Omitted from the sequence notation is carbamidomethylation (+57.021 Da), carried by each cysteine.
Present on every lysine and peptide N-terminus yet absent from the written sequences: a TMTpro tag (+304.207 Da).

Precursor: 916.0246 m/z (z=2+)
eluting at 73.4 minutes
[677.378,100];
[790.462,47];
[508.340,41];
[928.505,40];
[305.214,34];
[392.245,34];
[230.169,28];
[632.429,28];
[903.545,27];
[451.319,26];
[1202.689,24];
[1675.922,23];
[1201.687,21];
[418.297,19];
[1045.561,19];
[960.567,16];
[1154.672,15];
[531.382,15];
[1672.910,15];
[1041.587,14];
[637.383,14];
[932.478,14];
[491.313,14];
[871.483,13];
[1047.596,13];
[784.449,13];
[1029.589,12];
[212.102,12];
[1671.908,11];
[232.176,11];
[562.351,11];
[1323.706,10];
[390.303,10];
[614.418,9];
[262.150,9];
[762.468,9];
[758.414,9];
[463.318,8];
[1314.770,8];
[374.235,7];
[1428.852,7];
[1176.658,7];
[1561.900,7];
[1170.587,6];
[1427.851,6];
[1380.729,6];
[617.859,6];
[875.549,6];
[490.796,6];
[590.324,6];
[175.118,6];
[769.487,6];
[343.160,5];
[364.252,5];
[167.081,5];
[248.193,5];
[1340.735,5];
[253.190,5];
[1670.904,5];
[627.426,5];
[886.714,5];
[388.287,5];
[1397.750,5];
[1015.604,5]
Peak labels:
- y1, 451.319
- y2, 508.340
- y3, 637.383
- y4, 784.449
- y5, 871.483
- y6, 928.505
- y7, 1041.587
- y8, 1154.672
- y10, 1340.735
- b1, 392.245
- b2, 491.313
- b3, 562.351
- b4, 677.378
- b5, 790.462
- b6, 903.545
- b7, 960.567
- b8, 1047.596
- b10, 1323.706
- b11, 1380.729
- b8-H2O, 1029.589
- b9-H2O, 1176.658
- a1, 364.252
- a2, 463.318
- a5, 762.468
- a6, 875.549
- cleaved tag, 305.214
Proposed peptides: {"SVADLLGSFEGK": "confident"}
Molecular formula: C70[13C]14H137N15[15N]4O25; Calculated monoisotopic mass: 1830.0384 Da; Mass error: -2.1 ppm; Explained intensity: 58%; Cleavages seen: 11 of 11; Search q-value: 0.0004; From protein: Coiled-coil domain-containing protein 80 (CCDC80, Q76M96); Protein's organism: Homo sapiens

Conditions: The material is from Homo sapiens. Sample details: strain: IMR-90; material: lung fibroblast culture supernatant (secretome); method: TMT multiplexed, Orbitrap Fusion Lumos; extract: tryptic peptides. Cleaved with trypsin.